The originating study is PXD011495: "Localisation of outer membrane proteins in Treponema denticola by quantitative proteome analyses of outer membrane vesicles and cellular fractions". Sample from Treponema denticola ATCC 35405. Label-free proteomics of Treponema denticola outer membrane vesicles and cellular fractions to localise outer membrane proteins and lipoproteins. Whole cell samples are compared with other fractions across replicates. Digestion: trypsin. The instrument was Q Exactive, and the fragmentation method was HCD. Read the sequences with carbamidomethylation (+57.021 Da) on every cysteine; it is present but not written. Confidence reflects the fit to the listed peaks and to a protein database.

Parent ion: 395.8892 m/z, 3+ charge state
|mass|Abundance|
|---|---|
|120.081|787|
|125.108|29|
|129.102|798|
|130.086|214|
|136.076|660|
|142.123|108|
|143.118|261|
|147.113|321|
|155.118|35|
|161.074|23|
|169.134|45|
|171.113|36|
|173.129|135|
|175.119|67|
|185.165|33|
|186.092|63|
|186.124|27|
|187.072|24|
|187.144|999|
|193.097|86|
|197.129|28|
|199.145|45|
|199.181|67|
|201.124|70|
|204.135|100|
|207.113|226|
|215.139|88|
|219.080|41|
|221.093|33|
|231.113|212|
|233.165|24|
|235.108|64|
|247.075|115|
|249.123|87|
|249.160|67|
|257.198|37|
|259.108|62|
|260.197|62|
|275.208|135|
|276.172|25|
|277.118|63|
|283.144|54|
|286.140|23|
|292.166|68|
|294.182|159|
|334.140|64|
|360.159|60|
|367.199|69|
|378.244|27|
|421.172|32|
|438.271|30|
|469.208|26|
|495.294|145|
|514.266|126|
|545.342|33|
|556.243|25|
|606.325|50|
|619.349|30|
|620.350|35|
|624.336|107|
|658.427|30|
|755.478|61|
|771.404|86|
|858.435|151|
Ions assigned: 147.11 y1 | 275.21 y2 | 438.27 y3 | 495.29 y4 | 624.34 y5 | 771.40 y6 | 858.44 y7 | 215.14 b2 | 129.10 y1-H2O | 130.09 y1-NH3 | 257.20 y2-H2O | 606.33 y5-H2O | 197.13 b2-H2O | 187.14 a2 | 173.13 int LS-CO | 187.07 int EG | 193.10 int GY-CO | 201.12 int LS | 207.11 int SF-CO | 221.09 int GY | 235.11 int SF | 249.12 int FE-CO | 259.11 int FE-H2O | 277.12 int FE | 292.17 int YK | 334.14 int FEG | 421.17 int SFEG | 120.08 imm F | 136.08 imm Y
Top candidate: TILSFEGYKK - almost certain
Mods: none
Elemental formula: C56H88N12O16
Calculated monoisotopic mass: 1184.6441 Da
Error: +1.4 ppm
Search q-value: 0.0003
From protein: ATPase family protein (TDE_0229, Q73R62)
Order not fixed by the main ion series: T1-I2